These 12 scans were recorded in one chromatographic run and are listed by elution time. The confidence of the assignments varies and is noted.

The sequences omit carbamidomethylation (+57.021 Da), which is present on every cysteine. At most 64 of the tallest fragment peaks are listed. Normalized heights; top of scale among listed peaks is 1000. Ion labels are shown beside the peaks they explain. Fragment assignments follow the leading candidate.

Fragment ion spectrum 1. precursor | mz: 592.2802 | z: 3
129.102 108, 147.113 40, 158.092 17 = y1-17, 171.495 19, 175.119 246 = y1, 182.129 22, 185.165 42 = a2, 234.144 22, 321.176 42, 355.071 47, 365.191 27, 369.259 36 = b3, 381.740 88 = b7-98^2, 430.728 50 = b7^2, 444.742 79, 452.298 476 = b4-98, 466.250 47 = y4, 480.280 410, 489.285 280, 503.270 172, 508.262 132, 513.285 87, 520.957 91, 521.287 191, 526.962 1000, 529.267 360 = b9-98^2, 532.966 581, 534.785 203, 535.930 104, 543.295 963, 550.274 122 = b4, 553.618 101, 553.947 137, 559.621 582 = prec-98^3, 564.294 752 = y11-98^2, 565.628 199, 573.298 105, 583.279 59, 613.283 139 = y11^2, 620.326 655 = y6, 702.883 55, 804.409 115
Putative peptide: VLRT(ph)PGRQS(ph)PGPGHR (prob. 90%)
Calculated monoisotopic mass: 1773.8189 Da; Backbone bonds with an ion: 6 of 14; Protein's organism: Homo sapiens

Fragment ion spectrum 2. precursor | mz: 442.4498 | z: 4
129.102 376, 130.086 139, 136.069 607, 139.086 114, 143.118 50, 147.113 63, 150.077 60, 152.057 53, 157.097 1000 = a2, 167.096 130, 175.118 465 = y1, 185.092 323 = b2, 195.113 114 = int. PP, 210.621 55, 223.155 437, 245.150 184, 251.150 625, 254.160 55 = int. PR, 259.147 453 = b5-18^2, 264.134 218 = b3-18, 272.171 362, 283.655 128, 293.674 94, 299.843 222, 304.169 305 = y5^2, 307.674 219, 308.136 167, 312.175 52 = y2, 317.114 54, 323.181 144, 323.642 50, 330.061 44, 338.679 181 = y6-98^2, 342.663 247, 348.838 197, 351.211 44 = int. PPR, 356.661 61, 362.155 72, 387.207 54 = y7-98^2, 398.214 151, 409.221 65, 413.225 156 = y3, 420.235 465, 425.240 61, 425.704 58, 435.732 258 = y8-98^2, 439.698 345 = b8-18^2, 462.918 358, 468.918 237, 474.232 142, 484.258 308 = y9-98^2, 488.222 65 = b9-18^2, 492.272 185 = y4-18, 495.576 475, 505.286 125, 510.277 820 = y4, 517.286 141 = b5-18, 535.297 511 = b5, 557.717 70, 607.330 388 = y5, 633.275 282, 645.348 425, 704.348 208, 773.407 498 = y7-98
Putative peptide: SPPPRS(ph)PPPS(ph)PPTHR (prob. 55%); S(ph)PPPRSPPPS(ph)PPTHR (prob. 40%)
The fragments leave the site open.
Protein's organism: Homo sapiens

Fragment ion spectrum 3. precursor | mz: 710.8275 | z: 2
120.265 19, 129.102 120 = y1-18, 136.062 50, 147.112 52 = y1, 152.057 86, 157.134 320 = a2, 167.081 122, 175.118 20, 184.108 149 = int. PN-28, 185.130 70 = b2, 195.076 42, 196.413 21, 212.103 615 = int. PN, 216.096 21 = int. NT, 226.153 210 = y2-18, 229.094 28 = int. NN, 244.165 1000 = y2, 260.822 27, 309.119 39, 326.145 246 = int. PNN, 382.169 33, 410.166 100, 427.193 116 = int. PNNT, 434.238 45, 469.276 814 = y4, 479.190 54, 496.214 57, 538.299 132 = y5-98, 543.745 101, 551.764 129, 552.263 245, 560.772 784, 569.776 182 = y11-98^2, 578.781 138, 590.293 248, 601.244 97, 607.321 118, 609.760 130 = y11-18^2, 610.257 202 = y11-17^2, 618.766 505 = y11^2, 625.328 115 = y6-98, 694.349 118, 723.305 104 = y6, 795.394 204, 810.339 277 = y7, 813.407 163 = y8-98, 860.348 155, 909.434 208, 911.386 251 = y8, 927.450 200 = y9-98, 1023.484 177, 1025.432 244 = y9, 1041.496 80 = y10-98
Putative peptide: ALPNNTSSS(ph)PQPK (prob. 95%)
Calculated monoisotopic mass: 1419.6395 Da; Backbone bonds with an ion: 8 of 12; Protein's organism: Homo sapiens

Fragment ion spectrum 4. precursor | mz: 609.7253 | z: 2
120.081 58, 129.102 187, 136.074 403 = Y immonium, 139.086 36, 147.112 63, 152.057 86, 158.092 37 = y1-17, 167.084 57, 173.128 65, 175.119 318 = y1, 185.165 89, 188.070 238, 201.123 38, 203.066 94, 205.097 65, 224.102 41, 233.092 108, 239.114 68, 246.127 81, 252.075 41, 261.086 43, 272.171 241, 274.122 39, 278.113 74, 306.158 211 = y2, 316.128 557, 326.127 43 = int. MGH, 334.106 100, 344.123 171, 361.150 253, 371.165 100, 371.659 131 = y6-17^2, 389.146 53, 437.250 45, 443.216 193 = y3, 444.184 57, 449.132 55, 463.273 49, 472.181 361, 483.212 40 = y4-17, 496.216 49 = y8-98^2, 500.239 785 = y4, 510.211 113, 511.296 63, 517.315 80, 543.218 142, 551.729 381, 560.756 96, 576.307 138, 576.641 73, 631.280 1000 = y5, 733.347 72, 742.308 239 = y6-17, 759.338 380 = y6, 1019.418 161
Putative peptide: ES(ph)YQMGHMR (prob. 98%)
Calculated monoisotopic mass: 1217.4359 Da; Backbone bonds with an ion: 6 of 8; Protein's organism: Homo sapiens

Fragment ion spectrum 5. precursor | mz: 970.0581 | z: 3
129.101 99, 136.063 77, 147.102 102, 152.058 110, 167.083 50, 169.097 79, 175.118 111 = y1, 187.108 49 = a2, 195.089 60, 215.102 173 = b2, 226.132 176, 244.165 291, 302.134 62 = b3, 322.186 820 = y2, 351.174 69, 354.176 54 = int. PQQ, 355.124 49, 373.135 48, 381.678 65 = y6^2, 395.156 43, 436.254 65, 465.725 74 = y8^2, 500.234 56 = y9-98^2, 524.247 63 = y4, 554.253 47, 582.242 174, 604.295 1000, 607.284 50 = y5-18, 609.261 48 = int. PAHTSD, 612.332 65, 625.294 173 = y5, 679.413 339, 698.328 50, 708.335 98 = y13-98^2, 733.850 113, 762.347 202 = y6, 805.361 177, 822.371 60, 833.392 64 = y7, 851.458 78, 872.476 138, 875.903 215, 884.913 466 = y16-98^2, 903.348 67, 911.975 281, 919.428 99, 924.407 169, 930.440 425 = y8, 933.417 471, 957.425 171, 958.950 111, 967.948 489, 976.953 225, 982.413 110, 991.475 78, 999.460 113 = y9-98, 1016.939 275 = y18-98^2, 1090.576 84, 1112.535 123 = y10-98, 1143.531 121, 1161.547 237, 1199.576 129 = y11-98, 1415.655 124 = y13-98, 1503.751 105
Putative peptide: VDSSTNSSPS(ph)PQQSESLS(ph)PAHTSDFR (prob. 40%); VDSSTNSS(ph)PSPQQSESLS(ph)PAHTSDFR (prob. 35%); VDSSTNS(ph)SPSPQQSESLS(ph)PAHTSDFR (prob. 10%); VDSS(ph)TNSSPSPQQSESLS(ph)PAHTSDFR (prob. 5%)
The fragments leave the site open.
Protein's organism: Homo sapiens

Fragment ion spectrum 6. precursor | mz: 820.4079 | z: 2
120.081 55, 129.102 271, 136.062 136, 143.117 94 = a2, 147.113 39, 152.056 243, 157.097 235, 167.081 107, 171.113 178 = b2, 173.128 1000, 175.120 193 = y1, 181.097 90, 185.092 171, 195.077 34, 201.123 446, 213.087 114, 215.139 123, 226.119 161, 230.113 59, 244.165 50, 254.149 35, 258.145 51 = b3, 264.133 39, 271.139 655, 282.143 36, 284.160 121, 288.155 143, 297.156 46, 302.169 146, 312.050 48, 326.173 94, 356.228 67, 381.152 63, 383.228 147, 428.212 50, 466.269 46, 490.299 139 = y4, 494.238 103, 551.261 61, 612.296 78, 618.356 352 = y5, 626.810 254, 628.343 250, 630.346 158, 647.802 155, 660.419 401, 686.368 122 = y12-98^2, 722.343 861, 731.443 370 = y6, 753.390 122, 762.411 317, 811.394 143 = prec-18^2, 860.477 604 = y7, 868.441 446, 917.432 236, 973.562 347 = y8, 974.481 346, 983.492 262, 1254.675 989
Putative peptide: GLSS(ph)QNLEIQTTLR (prob. 98%)
Calculated monoisotopic mass: 1638.7978 Da; Backbone bonds with an ion: 8 of 13; Protein's organism: Homo sapiens

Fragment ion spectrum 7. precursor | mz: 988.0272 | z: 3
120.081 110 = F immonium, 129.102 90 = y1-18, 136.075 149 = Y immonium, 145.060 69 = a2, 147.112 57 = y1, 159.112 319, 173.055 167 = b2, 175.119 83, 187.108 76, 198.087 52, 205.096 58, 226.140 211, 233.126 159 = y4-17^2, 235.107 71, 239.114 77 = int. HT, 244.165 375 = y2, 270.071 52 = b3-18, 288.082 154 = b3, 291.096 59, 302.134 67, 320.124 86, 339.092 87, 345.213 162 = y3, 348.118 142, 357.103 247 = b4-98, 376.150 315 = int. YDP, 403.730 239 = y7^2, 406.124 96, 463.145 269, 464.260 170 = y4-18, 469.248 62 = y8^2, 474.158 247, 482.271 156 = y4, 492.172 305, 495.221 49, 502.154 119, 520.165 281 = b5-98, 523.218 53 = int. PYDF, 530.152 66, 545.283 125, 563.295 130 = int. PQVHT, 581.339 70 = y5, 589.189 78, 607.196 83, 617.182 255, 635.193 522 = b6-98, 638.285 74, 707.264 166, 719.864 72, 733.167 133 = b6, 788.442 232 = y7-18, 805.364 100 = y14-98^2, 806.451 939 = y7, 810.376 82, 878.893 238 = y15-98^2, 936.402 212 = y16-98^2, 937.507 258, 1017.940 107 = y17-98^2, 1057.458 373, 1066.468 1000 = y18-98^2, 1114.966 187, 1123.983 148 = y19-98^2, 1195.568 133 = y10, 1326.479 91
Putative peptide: DGDS(ph)YDPYDFS(ph)DTEEEMPQVHTPK (prob. 80%); DGDS(ph)YDPYDFSDT(ph)EEEMPQVHTPK (prob. 20%)
The fragments leave the site open.
Protein's organism: Homo sapiens

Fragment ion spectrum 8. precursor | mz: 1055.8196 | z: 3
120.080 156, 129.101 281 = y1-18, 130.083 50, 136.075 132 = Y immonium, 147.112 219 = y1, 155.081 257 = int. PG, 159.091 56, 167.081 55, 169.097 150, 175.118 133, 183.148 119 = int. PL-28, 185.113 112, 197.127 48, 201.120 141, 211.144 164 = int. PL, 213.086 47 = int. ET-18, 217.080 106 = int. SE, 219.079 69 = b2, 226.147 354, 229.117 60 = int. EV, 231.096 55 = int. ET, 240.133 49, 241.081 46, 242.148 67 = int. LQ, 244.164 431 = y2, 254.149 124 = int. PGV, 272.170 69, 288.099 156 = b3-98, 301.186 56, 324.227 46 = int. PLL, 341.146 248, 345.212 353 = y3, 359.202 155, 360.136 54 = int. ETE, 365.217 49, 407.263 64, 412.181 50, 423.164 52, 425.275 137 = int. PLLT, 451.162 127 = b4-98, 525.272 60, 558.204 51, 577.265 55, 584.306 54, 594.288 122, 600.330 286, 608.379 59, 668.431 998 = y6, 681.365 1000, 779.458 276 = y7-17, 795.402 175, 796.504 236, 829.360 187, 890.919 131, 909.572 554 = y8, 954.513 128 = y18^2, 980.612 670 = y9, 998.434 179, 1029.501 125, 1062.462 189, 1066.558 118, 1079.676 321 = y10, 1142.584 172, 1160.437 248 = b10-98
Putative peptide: SMS(ph)YSS(ph)QKAQPGVSETEEVALQPLLTPK (prob. 35%); SMS(ph)YS(ph)SQKAQPGVSETEEVALQPLLTPK (prob. 25%); SMSYS(ph)S(ph)QKAQPGVSETEEVALQPLLTPK (prob. 10%)
The fragments leave the site open.

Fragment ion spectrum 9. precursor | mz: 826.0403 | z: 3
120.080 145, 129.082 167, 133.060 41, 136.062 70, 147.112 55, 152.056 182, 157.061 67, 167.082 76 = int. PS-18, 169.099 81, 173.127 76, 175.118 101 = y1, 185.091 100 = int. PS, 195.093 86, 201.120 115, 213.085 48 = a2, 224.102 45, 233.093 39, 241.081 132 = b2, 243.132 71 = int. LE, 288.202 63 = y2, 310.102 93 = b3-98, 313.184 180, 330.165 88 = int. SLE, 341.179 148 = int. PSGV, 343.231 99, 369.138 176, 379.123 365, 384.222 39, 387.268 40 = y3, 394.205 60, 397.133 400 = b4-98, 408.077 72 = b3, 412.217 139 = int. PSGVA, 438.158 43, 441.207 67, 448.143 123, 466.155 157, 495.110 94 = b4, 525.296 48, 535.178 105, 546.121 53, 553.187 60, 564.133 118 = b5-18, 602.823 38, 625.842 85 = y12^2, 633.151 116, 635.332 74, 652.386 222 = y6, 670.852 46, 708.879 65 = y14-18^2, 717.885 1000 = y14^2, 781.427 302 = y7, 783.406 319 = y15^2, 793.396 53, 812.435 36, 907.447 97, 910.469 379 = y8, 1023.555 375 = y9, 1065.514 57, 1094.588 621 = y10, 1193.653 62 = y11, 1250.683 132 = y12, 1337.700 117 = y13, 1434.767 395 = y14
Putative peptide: (pyro)-QES(ph)SSSLEMPSGVALEEGAHVLR (prob. 95%)
Calculated monoisotopic mass: 2475.0989 Da; Backbone bonds with an ion: 16 of 22; Protein's organism: Homo sapiens

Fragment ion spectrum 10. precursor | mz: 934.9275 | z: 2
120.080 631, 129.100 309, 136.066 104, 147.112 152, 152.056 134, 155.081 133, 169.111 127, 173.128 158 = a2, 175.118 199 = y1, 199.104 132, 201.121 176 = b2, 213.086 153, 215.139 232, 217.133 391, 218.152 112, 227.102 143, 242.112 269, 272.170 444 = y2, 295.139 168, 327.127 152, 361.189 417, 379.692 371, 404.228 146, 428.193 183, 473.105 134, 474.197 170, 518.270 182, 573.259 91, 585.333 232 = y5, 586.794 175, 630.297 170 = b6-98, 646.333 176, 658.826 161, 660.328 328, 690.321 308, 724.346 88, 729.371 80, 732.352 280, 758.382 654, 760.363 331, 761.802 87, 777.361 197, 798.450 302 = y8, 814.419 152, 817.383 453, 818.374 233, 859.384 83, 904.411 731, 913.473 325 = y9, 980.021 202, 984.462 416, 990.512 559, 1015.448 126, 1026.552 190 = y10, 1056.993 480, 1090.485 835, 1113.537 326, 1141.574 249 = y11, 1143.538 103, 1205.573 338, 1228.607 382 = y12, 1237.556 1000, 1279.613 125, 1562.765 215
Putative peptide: SLS(ph)CLSDLDGGVALEPR (prob. 60%); S(ph)LSCLSDLDGGVALEPR (prob. 35%)
The fragments leave the site open.
Protein's organism: Homo sapiens

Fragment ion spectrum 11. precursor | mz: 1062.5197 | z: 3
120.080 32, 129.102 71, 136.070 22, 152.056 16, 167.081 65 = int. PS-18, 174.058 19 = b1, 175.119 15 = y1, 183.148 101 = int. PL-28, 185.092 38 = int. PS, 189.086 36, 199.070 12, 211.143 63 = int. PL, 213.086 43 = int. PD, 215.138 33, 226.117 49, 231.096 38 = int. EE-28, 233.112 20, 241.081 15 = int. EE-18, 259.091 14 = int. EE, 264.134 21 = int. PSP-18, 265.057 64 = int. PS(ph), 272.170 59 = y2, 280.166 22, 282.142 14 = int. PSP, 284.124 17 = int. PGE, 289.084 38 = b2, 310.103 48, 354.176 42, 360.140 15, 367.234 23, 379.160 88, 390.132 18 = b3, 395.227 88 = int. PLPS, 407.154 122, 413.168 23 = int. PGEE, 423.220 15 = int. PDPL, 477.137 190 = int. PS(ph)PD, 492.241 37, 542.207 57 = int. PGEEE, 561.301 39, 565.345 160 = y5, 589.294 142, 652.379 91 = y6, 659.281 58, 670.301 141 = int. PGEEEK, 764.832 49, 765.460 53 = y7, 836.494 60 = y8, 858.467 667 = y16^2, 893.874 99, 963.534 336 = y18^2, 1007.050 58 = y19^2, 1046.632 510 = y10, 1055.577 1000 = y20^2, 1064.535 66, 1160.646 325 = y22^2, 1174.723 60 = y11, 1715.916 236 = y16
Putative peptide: (ac)-MDTPS(ph)PDPLPSPLPGEEEKPLALSPPVPR (prob. 95%)
Calculated monoisotopic mass: 3184.5403 Da; Backbone bonds with an ion: 16 of 28; Protein's organism: Homo sapiens

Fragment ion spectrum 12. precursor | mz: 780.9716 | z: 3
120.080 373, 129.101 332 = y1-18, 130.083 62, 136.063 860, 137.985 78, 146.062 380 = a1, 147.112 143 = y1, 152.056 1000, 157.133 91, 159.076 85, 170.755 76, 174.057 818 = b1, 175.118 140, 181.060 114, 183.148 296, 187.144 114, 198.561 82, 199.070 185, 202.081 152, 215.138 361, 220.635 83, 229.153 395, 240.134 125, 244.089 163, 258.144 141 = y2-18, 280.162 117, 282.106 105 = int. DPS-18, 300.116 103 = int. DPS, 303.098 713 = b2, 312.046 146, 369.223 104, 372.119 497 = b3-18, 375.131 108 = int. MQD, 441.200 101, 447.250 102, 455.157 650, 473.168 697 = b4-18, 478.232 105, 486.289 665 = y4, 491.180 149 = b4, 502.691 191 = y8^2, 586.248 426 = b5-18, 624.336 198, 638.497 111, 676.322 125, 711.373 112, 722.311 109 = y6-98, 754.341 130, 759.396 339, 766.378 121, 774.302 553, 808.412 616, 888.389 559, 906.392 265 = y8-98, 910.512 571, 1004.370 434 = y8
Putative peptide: (ac)-MESTLSASNMQDPSS(ph)S(ph)PLEK (prob. 75%); (ac)-MESTLSASNMQDPS(ph)SS(ph)PLEK (prob. 10%)
The fragments leave the site open.
Protein's organism: Homo sapiens

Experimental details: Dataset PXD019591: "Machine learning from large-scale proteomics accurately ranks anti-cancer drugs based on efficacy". Source organism: Homo sapiens. Recorded for this sample: material: cancer cell line. Cleaved with trypsin. Measured on Q Exactive Plus.